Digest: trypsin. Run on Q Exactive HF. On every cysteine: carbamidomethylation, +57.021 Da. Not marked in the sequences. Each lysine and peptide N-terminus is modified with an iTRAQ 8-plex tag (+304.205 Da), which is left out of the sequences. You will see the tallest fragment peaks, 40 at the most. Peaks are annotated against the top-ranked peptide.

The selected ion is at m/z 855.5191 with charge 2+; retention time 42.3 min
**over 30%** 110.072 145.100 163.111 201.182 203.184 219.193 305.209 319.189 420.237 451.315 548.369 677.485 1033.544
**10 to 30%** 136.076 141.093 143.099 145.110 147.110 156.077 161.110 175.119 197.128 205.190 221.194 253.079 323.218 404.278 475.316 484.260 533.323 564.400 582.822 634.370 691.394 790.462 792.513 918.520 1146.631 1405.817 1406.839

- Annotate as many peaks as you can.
  420.237 (b1+), 451.315 (y1+), 533.323 (b2+), 564.400 (y2+), 634.370 (b3+), 677.485 (y3+), 691.394 (b4+), 790.462 (b5+), 792.513 (y4+), 918.520 (b6+), 1033.544 (b7+), 1146.631 (b8+)

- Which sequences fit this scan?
  DLTGVQN(deam)LLK
ID confidence: almost certain, 99%